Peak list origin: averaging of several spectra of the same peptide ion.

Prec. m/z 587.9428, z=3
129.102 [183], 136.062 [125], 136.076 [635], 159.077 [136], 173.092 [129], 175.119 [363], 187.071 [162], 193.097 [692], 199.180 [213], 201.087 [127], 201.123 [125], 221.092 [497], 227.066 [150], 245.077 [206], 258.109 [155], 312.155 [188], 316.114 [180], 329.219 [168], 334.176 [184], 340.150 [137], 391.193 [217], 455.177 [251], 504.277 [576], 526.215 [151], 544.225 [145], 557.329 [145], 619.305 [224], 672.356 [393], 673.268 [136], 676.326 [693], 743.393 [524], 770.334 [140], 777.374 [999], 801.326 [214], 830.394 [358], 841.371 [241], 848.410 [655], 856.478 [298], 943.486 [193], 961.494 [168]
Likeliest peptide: EDIDAEQLATGDLSER
Estimated probability: 0.99
Mods: none | Formula: C71H116N20O32 | Calculated mass: 1760.8065 Da | Bonds covered: 11 of 15 | From protein: Transcriptional regulator MraZ (mraZ, P22186) | Taxon: Escherichia coli | Order not shown by the fragments: E1-D2, I3-A5, S14-E15
Fragment ions:
129.102 [183] "n/a", 136.062 [125] "n/a", 136.076 [635] "n/a", 159.077 [136] "internal TG", 173.092 [129] "internal AT", 175.119 [363] "y1+", 187.071 [162] "internal DA", 193.097 [692] "n/a", 199.180 [213] "n/a", 201.087 [127] "internal AE", 201.123 [125] "internal LS", 221.092 [497] "n/a", 227.066 [150] "b2-H2O+", 245.077 [206] "b2+", 258.109 [155] "internal EQ", 312.155 [188] "n/a", 316.114 [180] "internal DAE", 329.219 [168] "n/a", 334.176 [184] "n/a", 340.150 [137] "b3-H2O+", 391.193 [217] "y3+", 455.177 [251] "b4-H2O+", 504.277 [576] "y4+", 526.215 [151] "b5-H2O+", 544.225 [145] "b5+", 557.329 [145] "n/a", 619.305 [224] "y5+", 672.356 [393] "n/a", 673.268 [136] "b6+", 676.326 [693] "y6+", 743.393 [524] "n/a", 770.334 [140] "n/a", 777.374 [999] "y7+", 801.326 [214] "b7+", 830.394 [358] "y8-H2O+", 841.371 [241] "n/a", 848.410 [655] "y8+", 856.478 [298] "n/a", 943.486 [193] "y9-H2O+", 961.494 [168] "y9+"

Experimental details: The biological material was derived from Escherichia coli. Dissociation method: HCD.